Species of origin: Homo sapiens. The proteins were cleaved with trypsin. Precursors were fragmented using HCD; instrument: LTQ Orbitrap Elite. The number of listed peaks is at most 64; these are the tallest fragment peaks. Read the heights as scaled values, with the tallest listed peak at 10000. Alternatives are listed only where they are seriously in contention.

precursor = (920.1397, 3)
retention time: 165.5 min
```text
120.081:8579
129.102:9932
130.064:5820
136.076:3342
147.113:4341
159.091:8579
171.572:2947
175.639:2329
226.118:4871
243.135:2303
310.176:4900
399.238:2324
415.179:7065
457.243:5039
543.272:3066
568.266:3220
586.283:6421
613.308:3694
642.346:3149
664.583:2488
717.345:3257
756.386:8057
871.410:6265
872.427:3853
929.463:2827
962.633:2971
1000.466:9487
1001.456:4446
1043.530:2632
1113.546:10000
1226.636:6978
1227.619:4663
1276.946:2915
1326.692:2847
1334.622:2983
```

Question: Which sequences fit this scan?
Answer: {"GSVFNTWKPMWVVLLEDGIEFYK": 0.99}

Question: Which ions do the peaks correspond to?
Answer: 120.081 (immonium F) | 129.102 (y1-H2O) | 136.076 (immonium Y) | 147.113 (y1) | 159.091 (immonium W) | 226.118 (b3-H2O) | 243.135 (int(LE)) | 310.176 (y2) | 415.179 (int(PMW)) | 457.243 (y3) | 543.272 (int(WKPM)) | 568.266 (y4-H2O) | 586.283 (y4) | 717.345 (b12 2+) | 756.386 (y6) | 871.410 (y7) | 1000.466 (y8) | 1113.546 (y9) | 1226.636 (y10) | 1334.622 (b11)

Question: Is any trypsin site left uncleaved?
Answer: No.

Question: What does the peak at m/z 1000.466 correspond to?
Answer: The peak at m/z 1000.466 is the ion y8, which here means the last 8 residues (EDGIEFYK), charge 1+.